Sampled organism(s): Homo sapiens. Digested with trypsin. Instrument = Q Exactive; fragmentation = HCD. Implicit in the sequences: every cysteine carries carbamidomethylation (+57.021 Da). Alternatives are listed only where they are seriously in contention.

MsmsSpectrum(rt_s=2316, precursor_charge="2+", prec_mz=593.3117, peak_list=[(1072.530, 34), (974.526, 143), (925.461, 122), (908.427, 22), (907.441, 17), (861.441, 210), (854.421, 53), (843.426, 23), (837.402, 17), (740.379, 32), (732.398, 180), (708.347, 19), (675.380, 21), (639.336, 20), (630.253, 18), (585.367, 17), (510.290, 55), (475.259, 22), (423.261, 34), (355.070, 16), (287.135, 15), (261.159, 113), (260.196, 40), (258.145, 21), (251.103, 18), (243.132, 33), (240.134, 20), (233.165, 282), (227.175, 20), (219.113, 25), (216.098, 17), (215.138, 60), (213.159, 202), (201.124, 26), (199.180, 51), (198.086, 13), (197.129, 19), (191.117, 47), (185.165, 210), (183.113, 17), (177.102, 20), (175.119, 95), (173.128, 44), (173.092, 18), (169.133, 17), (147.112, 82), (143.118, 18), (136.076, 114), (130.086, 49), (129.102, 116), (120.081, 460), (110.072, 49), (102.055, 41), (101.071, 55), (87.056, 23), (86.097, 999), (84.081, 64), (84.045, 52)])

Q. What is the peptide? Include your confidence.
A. {"IFANTESYLK": "99%"}

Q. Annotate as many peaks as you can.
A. 147.112 y1, 260.196 y2, 423.261 y3, 510.290 y4, 639.336 y5, 740.379 y6, 854.421 y7, 925.461 y8, 1072.530 y9, 261.159 b2, 129.102 y1-H2O, 130.086 y1-NH3, 837.402 y7-NH3, 233.165 a2, 191.117 internal FA-CO, 198.086 internal NT-H2O, 216.098 internal NT, 219.113 internal FA, 251.103 internal SY, 287.135 internal ANT, 84.045 immonium E-H2O, 84.081 immonium K-NH3, 86.097 immonium L/I, 87.056 immonium N, 102.055 immonium E, 120.081 immonium F, 136.076 immonium Y
Another precursor seems to contribute: VLIEGSINSVR, 2+, precursor 593.84. Ions: 175.119 y1, 213.159 b2, 475.259 y4, 675.380 y6, 732.398 y7, 861.441 y8, 974.526 y9